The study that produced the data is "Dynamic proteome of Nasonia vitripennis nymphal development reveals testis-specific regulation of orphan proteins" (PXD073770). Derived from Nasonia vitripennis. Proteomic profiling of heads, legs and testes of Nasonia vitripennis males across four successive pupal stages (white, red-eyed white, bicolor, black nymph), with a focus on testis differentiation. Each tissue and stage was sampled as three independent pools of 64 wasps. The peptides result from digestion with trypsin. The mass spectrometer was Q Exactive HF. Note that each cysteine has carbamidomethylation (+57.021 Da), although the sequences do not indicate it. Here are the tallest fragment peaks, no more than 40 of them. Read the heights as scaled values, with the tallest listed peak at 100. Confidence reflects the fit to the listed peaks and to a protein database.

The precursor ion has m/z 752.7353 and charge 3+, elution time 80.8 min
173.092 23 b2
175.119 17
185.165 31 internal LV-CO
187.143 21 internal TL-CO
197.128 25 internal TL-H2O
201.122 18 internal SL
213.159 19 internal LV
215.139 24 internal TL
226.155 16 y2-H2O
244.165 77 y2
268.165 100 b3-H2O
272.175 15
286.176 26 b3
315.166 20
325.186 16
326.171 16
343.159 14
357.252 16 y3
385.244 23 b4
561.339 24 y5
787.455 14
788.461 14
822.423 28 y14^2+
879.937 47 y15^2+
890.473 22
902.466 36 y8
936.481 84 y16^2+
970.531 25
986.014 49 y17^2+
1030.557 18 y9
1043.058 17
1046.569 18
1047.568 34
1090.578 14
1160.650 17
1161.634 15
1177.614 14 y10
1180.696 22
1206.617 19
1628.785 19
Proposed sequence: ATLVIDSLEHFKPEDFGLPK (confidence 0.99)
Modifications: none | Calculated monoisotopic mass: 2255.1838 Da | Matched intensity: 68% | Bonds covered: 11 of 19 | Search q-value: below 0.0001 | Protein's organism: Nasonia vitripennis | Observed mass: 2255.184 Da | Order not fixed by the main ion series: A1-T2, S7-H10, P13-D15, F16-G17, P19-K20